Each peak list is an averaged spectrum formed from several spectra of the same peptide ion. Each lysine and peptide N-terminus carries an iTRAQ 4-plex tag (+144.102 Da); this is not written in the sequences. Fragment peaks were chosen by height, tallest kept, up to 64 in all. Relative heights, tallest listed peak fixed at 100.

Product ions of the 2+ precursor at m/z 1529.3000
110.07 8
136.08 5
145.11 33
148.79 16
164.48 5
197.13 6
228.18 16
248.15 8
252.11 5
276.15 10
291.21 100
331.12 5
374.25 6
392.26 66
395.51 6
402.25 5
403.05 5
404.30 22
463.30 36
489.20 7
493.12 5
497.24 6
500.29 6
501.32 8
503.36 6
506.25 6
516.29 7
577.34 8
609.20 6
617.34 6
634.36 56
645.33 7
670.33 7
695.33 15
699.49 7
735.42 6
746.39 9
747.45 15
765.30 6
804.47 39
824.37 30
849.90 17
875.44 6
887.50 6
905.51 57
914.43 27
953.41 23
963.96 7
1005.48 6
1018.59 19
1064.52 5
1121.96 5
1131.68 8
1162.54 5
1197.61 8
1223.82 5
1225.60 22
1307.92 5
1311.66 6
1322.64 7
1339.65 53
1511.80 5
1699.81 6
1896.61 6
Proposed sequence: MFTGNEEKNPFDEVIITGLGNATK [almost certain, 99%]
Modifications: only the fixed ones
Formula: C127[13C]9H217N32[15N]3O42S
Monoisotopic mass: 3056.5854 Da
Share of listed intensity explained: 76%
Cleavages seen: 18 of 23
Protein match: Endonuclease ALBA3 (ALBA3, Q8IJX8)
Explained peaks:
291.21 → y1 +K
392.26 → y2 +T
463.30 → y3 +A
577.34 → y4 +N
634.36 → y5 +G
747.45 → y6 +L
804.47 → y7 +G
905.51 → y8 +T
1018.59 → y9 +I
1131.68 → y10 +I
276.15 → b1 +M
695.33 → b5
824.37 → b6 +E
953.41 → b7 +E
1225.60 → b8 +K
1339.65 → b9 +N
849.90 → b12++ +PFD
914.43 → b13++ +E
963.96 → b14++ +V
374.25 → y2-H2O
617.34 → y5-NH3
887.50 → y8-H2O
506.25 → b3-H2O
1322.64 → b9-NH3
248.15 → a1
1197.61 → a8
1311.66 → a9
402.25 → int. EK
489.20 → int. PFDE
516.29 → int. EKN
645.33 → int. NEEK
145.11 → cleaved tag

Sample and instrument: Species of origin: Plasmodium falciparum. Fragmentation was done with HCD.